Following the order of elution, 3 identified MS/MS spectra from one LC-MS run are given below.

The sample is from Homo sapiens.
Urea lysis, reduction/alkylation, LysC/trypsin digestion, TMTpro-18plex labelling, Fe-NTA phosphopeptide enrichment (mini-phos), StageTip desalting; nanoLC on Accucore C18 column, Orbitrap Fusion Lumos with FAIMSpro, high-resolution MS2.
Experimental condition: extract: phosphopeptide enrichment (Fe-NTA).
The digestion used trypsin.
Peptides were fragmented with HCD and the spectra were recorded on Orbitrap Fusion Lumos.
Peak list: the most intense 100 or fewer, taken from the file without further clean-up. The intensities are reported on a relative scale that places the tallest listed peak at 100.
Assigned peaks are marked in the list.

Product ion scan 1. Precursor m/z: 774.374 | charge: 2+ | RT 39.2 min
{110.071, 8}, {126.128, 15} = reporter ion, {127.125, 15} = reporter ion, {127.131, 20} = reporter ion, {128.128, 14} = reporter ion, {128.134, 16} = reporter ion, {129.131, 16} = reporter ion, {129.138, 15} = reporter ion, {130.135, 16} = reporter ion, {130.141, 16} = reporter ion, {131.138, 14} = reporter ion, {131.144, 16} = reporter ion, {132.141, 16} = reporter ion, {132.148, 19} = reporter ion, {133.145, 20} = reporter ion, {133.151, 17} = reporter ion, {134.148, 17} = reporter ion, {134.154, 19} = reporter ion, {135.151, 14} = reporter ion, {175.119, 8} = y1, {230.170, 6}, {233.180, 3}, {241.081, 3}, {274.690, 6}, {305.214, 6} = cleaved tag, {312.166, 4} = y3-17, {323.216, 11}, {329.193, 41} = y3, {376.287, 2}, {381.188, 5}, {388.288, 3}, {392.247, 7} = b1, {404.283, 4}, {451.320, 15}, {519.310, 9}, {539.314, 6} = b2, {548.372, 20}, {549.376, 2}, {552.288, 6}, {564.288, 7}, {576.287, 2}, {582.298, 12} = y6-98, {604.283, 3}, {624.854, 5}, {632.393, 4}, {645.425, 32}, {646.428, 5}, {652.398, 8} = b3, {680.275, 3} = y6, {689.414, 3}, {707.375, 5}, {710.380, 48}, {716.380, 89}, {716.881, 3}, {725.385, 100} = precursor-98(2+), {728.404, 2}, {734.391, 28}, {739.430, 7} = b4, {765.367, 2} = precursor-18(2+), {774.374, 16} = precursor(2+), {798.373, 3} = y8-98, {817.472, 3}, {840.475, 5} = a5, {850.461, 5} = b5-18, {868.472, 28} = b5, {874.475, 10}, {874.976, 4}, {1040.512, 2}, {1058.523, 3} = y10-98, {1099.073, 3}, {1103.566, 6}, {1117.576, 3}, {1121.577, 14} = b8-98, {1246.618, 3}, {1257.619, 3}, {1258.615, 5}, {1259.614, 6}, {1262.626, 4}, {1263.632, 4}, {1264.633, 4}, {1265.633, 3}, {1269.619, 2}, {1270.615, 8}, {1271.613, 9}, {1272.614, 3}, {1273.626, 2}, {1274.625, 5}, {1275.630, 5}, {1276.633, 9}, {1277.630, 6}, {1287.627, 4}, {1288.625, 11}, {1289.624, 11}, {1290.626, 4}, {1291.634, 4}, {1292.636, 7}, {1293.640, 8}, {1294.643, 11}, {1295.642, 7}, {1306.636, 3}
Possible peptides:
#1 (tmtpro)-SFLSEPSS(ph)PGR, confident

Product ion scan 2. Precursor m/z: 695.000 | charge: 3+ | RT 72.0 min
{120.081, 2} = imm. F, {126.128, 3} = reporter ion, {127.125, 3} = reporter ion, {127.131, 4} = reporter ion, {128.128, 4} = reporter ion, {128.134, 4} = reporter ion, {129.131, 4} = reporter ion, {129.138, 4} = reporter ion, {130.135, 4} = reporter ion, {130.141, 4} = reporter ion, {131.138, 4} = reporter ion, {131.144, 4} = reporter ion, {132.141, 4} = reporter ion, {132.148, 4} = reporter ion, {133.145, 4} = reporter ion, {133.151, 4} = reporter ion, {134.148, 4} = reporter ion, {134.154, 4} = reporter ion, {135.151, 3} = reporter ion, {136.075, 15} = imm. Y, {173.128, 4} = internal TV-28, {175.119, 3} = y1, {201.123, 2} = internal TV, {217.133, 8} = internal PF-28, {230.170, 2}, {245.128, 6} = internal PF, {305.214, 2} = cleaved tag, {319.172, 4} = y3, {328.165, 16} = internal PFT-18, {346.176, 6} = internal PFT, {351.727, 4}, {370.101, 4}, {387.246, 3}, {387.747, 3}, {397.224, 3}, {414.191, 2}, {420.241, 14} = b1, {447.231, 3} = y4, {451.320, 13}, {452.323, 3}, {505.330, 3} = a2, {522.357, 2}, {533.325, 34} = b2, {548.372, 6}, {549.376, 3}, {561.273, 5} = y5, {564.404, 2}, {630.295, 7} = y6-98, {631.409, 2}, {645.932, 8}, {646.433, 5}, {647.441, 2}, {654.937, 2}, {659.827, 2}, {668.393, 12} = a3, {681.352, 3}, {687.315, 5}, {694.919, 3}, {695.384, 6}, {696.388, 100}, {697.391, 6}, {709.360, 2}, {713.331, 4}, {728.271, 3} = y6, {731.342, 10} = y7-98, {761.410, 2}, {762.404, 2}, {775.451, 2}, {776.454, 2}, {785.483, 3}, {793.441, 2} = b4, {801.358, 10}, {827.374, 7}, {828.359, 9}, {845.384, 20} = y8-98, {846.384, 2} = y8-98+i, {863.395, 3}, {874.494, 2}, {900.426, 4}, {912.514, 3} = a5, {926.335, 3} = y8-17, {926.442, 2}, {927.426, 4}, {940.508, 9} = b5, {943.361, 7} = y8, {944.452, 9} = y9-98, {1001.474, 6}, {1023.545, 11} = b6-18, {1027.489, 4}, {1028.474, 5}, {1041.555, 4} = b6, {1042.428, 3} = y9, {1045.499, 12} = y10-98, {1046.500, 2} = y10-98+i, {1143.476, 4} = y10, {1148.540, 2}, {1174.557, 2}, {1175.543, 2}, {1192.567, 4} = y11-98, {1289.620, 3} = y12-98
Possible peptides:
#1 (tmtpro)-DLYPFTVNTS(ph)NQGSR, confident

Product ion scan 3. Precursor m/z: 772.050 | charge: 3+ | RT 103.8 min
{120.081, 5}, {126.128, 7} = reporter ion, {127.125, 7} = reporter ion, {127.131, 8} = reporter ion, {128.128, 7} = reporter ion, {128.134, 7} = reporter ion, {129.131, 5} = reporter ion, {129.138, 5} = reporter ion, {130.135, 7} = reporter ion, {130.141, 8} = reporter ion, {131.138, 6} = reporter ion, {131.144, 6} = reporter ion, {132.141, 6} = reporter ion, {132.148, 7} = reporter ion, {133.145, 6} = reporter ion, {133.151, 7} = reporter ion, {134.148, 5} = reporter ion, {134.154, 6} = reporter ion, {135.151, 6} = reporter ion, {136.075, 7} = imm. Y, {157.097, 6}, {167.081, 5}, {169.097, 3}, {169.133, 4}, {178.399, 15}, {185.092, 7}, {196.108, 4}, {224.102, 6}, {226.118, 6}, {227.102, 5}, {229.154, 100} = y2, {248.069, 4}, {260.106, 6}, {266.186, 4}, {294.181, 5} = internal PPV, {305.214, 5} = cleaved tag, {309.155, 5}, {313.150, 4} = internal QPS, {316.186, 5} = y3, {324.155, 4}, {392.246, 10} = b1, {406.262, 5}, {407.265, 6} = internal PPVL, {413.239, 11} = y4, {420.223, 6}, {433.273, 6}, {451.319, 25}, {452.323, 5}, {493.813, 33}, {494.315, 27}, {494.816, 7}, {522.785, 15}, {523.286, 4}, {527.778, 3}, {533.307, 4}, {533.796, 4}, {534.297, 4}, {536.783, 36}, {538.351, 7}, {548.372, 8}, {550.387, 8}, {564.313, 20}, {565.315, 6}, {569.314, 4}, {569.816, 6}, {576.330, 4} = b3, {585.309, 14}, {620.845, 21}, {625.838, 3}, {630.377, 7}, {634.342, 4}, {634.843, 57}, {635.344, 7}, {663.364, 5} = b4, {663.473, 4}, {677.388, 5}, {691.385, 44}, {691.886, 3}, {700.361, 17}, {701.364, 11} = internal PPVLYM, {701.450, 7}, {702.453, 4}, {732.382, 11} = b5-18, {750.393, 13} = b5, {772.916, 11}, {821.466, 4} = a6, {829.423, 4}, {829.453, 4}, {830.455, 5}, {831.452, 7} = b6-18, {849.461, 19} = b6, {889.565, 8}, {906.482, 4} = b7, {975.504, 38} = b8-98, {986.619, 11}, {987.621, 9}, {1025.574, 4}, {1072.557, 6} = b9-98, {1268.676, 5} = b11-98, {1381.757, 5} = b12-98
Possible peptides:
#1 (tmtpro)-SPSSSVGS(ph)PPVLYMQPSPL, confident